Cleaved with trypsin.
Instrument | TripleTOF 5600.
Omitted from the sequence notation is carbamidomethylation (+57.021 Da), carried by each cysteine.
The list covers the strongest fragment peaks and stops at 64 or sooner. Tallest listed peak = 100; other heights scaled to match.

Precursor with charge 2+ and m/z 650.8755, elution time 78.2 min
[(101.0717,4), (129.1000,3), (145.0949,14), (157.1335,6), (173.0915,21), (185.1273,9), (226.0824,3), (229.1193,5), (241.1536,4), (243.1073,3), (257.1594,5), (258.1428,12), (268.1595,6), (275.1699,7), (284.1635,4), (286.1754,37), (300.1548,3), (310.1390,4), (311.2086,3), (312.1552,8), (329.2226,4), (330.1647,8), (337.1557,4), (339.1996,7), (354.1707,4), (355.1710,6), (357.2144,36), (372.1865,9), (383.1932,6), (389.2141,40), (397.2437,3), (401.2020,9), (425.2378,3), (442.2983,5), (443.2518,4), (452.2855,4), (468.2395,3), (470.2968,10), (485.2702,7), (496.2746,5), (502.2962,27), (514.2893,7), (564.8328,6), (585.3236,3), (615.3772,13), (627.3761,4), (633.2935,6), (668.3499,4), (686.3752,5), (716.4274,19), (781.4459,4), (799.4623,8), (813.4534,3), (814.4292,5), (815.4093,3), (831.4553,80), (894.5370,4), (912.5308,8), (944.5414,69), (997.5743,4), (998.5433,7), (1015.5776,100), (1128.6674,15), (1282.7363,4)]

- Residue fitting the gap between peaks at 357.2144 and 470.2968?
  The observed gap, 113.0824, agrees with the residue mass of leucine or isoleucine (L/I), 113.0841.

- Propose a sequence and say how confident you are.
  - TAIAIDTILNQK, 0.99

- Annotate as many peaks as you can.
  y9 1015.5776 | y7 831.4553 | y8 944.5414 | y3 389.2141 | b3 286.1754 | b4 357.2144 | y4 502.2962 | b2 173.0915 | y6 716.4274 | y10 1128.6674 | a2 145.0949 | y5 615.3772 | y2-NH3 258.1428 | b5 470.2968 | internal-AI 185.1273 | y3-NH3 372.1865 | internal-AIDT 401.2020 | b9 912.5308 | internal-IDT-H2O 312.1552 | internal-IDT 330.1647 | b8 799.4623 | y4-NH3 485.2702 | b4-H2O 339.1996 | y2 275.1699 | y9-NH3 998.5433 | y10^2+ 564.8328 | internal-AI-CO 157.1335 | b7 686.3752 | internal-ID 229.1193 | y7-NH3 814.4292 | a5 442.2983 | y2-H2O 257.1594 | b8-H2O 781.4459 | internal-IDTI 443.2518 | b9-H2O 894.5370 | y9-H2O 997.5743 | b5-H2O 452.2855 | immonium Q 101.0717 | b6 585.3236 | y7-H2O 813.4534 | internal-NQ 243.1073 | internal-AID 300.1548

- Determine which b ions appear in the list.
  b2, b3, b4, b5, b6, b7, b8 and b9.

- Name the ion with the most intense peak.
  The peak at m/z 1015.5776 is y9: the last 9 residues (AIDTILNQK), charge 1+.

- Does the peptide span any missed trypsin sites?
  Missed cleavages: none.